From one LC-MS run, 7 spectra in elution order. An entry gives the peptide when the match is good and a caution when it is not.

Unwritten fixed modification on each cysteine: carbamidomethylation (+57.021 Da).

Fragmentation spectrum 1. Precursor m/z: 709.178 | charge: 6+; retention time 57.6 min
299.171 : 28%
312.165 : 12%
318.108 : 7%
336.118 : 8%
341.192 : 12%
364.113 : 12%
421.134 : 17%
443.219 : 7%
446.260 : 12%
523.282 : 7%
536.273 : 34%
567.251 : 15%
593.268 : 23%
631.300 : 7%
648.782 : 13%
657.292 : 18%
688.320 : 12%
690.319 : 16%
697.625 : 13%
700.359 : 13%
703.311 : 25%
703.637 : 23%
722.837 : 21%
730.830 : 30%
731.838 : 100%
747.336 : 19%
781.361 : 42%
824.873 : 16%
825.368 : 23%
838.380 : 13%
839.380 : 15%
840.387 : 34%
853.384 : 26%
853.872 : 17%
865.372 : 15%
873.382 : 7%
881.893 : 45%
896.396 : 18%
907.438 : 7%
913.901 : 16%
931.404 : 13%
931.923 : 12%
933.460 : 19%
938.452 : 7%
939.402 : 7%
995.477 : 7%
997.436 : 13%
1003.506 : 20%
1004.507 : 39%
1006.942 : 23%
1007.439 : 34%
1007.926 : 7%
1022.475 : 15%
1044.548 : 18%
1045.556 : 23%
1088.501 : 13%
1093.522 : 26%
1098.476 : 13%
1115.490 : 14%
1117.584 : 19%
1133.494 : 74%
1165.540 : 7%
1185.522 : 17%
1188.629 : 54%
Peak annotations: 341.192 = y3 +HGK, 1133.494 = y10, 567.251 = y10^2, 631.300 = y11^2 +K, 731.838 = y14^2 +GSG, 781.361 = y15^2 +V, 838.380 = y16^2 +N, 1115.490 = y10-H2O, 722.837 = y14-H2O^2
Top candidate: VNLGENIEEAHATKEPIQEVNADANVGSGKPGEENEHHGK with an M+2 precursor
Match confidence: 0.40
Other candidates: VNLGENIEEAHATKEPIQEVNADAN(+0.98)VGSGKPGEENEHHGK with an M+1 precursor (0.05); VN(+0.98)LGENIEEAHATKEPIQEVNADANVGSGKPGEENEHHGK with an M+1 precursor (0.05)
The 1 Da shift has two readings: isotope or deamidation.

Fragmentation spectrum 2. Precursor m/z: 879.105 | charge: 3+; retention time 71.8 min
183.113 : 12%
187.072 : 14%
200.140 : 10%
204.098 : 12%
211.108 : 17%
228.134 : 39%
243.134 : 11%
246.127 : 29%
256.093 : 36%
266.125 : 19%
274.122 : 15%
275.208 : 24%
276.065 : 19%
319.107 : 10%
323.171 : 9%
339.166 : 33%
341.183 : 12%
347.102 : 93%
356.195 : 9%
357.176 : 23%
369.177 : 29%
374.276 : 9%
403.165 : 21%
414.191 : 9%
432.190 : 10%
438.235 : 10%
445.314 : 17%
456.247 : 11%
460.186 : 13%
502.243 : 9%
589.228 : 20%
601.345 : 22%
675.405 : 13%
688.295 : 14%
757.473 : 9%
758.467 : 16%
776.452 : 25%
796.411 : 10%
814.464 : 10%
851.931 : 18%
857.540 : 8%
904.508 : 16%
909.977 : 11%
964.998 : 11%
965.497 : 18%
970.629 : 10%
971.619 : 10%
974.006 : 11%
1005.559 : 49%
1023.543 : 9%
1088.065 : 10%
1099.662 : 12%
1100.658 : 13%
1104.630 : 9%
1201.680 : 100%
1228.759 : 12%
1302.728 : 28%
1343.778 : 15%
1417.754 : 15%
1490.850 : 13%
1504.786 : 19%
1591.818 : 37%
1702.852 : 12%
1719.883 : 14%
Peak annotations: 275.208 = y2 +KK, 374.276 = y3 +V, 445.314 = y4 +A, 675.405 = y6 +TE, 776.452 = y7 +T, 904.508 = y8 +Q, 1005.559 = y9 +T, 1104.630 = y10 +V, 1201.680 = y11 +P, 601.345 = y11^2, 1302.728 = y12 +T, 1417.754 = y13 +D, 1504.786 = y14 +S, 1591.818 = y15 +S, 796.411 = y15^2, 1719.883 = y16 +Q, 909.977 = y17^2 +V, 974.006 = y18^2 +Q, 1023.543 = y19^2 +V, 1088.065 = y20^2 +E, 187.072 = b2 +AD, 347.102 = b3 +C, 460.186 = b4 +I, 589.228 = b5 +E, 688.295 = b6 +V, 1702.852 = y16-NH3, 851.931 = y16-NH3^2, 964.998 = y18-H2O^2, 965.497 = y18-NH3^2, 319.107 = a3, 432.190 = a4, 200.140 = int(VQ-CO), 228.134 = int(VQ), 243.134 = int(IE), 246.127 = int(CI-CO), 274.122 = int(CI), 276.065 = int(DC), 339.166 = int(EVQ-H2O), 356.195 = int(QVQ), 357.176 = int(EVQ), 403.165 = int(CIE), 456.247 = int(EVQV)
Top candidate: ADCIEVQVQSSDTPVTQTTEAVKK with an M+1 precursor
Match confidence: 0.99
Taxon: Mus musculus

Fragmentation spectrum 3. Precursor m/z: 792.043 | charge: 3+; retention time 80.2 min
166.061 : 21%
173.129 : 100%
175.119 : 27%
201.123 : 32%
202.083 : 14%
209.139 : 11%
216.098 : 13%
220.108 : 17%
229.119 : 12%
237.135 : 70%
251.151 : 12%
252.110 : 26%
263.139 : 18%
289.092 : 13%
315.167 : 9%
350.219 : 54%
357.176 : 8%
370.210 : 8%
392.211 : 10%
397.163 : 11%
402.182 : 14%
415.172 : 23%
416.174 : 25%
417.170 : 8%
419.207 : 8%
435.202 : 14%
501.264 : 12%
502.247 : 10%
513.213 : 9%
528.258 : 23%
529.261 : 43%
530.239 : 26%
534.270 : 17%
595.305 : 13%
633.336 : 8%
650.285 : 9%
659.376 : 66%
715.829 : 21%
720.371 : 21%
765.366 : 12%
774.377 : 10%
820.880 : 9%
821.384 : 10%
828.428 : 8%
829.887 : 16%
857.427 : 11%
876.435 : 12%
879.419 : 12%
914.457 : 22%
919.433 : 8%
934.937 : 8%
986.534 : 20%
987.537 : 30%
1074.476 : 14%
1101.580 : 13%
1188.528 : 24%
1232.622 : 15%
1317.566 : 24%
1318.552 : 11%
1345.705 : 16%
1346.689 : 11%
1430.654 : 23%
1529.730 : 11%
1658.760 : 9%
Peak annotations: 175.119 = y1 +R, 435.202 = y3 +ME, 534.270 = y4 +V, 633.336 = y5 +V, 720.371 = y6 +S, 857.427 = y7 +H, 914.457 = y8 +G, 1074.476 = y9 +C, 1188.528 = y10 +N, 1317.566 = y11 +E, 1430.654 = y12 +L, 715.829 = y12^2, 1529.730 = y13 +V, 765.366 = y13^2, 1658.760 = y14 +E, 829.887 = y14^2, 879.419 = y15^2 +V, 201.123 = b2 +SI, 650.285 = y11-H2O^2, 820.880 = y14-H2O^2, 934.937 = y16-NH3^2, 173.129 = a2, 315.167 = int(ISN), 357.176 = int(QVE), 417.170 = int(SNSQ), 821.384 = y14-H2O^2+i
Top candidate: SISNSQVEVLENCGHSVVMER
Match confidence: 0.98
Taxon: Mus musculus

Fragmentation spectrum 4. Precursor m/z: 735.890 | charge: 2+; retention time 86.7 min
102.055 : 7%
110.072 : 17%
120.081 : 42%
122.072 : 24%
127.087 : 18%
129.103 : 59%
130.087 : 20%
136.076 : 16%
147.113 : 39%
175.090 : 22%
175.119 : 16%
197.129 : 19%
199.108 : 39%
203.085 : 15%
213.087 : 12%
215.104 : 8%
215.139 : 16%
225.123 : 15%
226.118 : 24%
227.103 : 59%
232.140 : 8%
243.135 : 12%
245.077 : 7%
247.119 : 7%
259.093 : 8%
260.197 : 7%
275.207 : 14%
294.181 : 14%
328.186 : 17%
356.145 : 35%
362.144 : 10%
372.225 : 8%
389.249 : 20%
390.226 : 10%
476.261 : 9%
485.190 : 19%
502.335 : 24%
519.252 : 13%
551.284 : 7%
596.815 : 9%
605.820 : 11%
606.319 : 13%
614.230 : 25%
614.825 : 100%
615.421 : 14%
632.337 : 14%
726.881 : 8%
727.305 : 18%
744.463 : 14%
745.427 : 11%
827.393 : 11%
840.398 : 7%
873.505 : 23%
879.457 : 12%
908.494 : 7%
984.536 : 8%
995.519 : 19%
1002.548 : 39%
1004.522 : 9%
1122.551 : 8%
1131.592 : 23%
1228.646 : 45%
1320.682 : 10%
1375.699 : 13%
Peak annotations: 147.113 = y1 +K, 275.207 = y2 +K, 389.249 = y3 +N, 502.335 = y4 +L, 615.421 = y5 +I, 744.463 = y6 +E, 873.505 = y7 +E, 1002.548 = y8 +E, 1131.592 = y9 +E, 1228.646 = y10 +P, 614.825 = y10^2, 243.135 = b2 +(+27.99)-LT, 129.103 = y1-H2O, 130.087 = y1-NH3, 372.225 = y3-NH3, 984.536 = y8-H2O, 605.820 = y10-H2O^2, 225.123 = b2-H2O, 215.139 = a2, 726.881 = precursor-H2O^2, 199.108 = int(TP), 227.103 = int(PE), 259.093 = int(EE), 356.145 = int(PEE), 485.190 = int(PEEE), 614.230 = int(PEEEE), 102.055 = imm. E, 606.319 = y10-H2O^2+i
Top candidate: (+27.99)-LTPEEEEILNKK
Match confidence: 0.90
Taxon: Mus musculus

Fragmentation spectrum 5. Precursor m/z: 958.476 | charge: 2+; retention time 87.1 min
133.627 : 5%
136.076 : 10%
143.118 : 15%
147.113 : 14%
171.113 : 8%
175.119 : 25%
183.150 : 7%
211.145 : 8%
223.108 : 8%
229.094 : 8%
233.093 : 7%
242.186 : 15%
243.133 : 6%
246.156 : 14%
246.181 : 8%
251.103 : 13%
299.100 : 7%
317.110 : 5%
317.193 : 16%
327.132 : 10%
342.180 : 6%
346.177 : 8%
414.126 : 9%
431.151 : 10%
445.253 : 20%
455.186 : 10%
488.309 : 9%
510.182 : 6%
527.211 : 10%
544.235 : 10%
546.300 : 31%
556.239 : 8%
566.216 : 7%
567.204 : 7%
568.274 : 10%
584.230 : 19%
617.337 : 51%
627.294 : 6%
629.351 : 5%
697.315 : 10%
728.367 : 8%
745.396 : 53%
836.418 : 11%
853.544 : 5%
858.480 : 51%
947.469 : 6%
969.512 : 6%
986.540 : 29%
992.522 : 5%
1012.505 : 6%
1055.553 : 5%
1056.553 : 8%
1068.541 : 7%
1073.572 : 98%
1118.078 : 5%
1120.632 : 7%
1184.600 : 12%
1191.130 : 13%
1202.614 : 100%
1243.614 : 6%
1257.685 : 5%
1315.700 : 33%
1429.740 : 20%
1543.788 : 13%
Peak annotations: 175.119 = y1 +R, 246.156 = y2 +A, 317.193 = y3 +A, 445.253 = y4 +Q, 546.300 = y5 +T, 617.337 = y6 +A, 745.396 = y7 +Q, 858.480 = y8 +L, 986.540 = y9 +Q, 1073.572 = y10 +S, 1202.614 = y11 +E, 1315.700 = y12 +L, 1429.740 = y13 +N, 1543.788 = y14 +N, 171.113 = b2 +GI, 728.367 = y7-NH3, 969.512 = y9-NH3, 1055.553 = y10-H2O, 1056.553 = y10-NH3, 1184.600 = y11-H2O, 584.230 = b6-NH3, 697.315 = b7-NH3, 143.118 = a2, 229.094 = int(NN), 243.133 = int(LE), 299.100 = int(N(+0.98)SN-H2O), 317.110 = int(N(+0.98)SN), 342.180 = int(NNL), 431.151 = int(N(+0.98)SNN)
Top candidate: GIN(+0.98)SNNLESQLQATQAAR
Match confidence: 0.90
Taxon: Mus musculus

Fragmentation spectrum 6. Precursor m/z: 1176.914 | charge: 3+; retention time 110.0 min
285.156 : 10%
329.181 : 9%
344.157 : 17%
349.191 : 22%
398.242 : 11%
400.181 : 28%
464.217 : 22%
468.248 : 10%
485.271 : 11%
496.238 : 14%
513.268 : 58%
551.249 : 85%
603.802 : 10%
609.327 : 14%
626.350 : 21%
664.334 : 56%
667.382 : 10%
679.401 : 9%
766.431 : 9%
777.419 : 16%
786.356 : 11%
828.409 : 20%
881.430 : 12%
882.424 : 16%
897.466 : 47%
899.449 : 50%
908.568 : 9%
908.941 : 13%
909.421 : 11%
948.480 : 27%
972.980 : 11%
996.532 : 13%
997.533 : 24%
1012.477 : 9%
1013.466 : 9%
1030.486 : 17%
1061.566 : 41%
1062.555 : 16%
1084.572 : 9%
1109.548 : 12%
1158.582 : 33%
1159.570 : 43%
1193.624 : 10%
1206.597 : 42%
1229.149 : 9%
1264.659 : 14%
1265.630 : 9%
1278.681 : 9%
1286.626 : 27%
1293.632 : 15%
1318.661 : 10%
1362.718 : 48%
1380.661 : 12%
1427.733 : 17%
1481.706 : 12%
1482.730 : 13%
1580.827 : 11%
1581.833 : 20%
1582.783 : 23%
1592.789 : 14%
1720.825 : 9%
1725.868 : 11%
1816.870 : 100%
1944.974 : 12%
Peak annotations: 679.401 = y5, 766.431 = y6 +S, 897.466 = y7 +M, 1012.477 = y8 +D, 1109.548 = y9 +P, 1206.597 = y10 +P, 603.802 = y10^2, 1293.632 = y11 +S, 1380.661 = y12 +S, 1481.706 = y13 +T, 1582.783 = y14 +T, 1816.870 = y16 +PH, 908.941 = y16^2, 1944.974 = y17 +K, 972.980 = y17^2, 1193.624 = y21^2, 1229.149 = y22^2 +A, 1264.659 = y23^2 +A, 1362.718 = y25^2 +PV, 1592.789 = y29^2, 1720.825 = y31^2 +QQ, 344.157 = b3 +SQQ, 1482.730 = y27-H2O^2, 329.181 = int(SQL)
Top candidate: SQQSDEEPVAASQLLKPHTTSSPPDMSPFFLR with an M+1 precursor
Match confidence: 0.99
Taxon: Mus musculus

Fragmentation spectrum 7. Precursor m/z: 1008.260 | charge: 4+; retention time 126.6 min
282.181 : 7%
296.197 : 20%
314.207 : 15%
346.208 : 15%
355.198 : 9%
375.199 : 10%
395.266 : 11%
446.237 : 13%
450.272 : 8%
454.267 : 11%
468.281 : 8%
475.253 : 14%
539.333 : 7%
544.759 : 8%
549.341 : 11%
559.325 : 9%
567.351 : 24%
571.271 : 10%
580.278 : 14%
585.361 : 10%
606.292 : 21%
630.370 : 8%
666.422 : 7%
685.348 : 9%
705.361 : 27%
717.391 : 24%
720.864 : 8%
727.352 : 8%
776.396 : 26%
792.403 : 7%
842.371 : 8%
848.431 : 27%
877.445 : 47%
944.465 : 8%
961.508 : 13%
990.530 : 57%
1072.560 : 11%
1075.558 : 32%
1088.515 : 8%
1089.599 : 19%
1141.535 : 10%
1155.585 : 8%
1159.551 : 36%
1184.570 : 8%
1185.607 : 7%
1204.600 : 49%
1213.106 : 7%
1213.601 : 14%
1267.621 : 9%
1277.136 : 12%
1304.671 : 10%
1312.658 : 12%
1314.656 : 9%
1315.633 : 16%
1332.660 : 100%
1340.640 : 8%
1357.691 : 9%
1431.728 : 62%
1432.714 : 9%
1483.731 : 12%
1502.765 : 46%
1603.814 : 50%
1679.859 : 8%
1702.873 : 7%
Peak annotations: 346.208 = y3 +AQK, 475.253 = y4 +E, 606.292 = y5 +M, 705.361 = y6 +V, 776.396 = y7 +A, 877.445 = y8 +T, 990.530 = y9 +L, 1089.599 = y10 +V, 944.465 = b9, 1159.551 = b11 +SQ, 580.278 = b11^2, 685.348 = b13^2 +PL, 720.864 = b14^2 +A, 1155.585 = b22^2, 1213.106 = b23^2 +D, 1277.136 = b24^2 +Q, 1312.658 = b25^2 +A, 1185.607 = b34^3, 1141.535 = b11-H2O, 571.271 = b11-H2O^2, 282.181 = int(PLA), 296.197 = int(VLT-H2O), 314.207 = int(VLT), 1213.601 = b23^2+i
Top candidate: APPPHQSTQSQPLASGSFLHQLDQATSQVLTAVMEAQK with an M+1 precursor
Match confidence: 0.90
Taxon: Mus musculus

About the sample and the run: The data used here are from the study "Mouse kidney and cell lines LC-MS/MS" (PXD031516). The biological source of the sample is Mus musculus. Proteins were subjected to digestion with trypsin. For these spectra the fragmentation method was HCD.